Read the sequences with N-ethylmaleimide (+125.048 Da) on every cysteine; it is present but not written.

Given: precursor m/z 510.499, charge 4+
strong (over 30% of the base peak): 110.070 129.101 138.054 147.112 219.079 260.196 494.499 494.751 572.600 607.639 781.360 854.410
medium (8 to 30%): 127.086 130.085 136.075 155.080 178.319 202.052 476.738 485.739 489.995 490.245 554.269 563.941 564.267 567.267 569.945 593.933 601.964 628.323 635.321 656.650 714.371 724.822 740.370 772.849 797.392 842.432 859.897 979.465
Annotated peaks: imm(H) = 110.070, y1-H2O = 129.101, y1-NH3 = 130.085, imm(Y) = 136.075, y1 = 147.112, b2-CH4SO = 155.080, b2 = 219.079, y2 = 260.196, y8^2 = 490.245, p-CH4SO^4 = 494.499, p-CH4SO^4+i = 494.751, y14^3 = 569.945, b15^3 = 593.933, y15^3 = 607.639, y10^2 = 628.323, y16^3 = 656.650, y6 = 714.371, y12^2 = 740.370, y13^2 = 797.392, y7 = 842.432, y14^2 = 854.410
Rank 1: AM(ox)LNNSHIYHQTTHDLK
ID confidence: near certain, 99%
Calculated mass: 2037.9691 Da; Share of listed intensity explained: 61%; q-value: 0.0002; Measured neutral mass: 2037.967 Da; Residues whose order the peaks leave open: S6-H7, I8-Y9, T12-D15

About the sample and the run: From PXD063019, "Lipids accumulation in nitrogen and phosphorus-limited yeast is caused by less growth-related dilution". Species in the dataset: Yarrowia lipolytica and Rhodotorula toruloides. Experimental condition: strain: IFO0880; material: cells; method: label-free data-dependent acquisition, Orbitrap Fusion Lumos. Enzyme: trypsin. Fragmentation was done with HCD.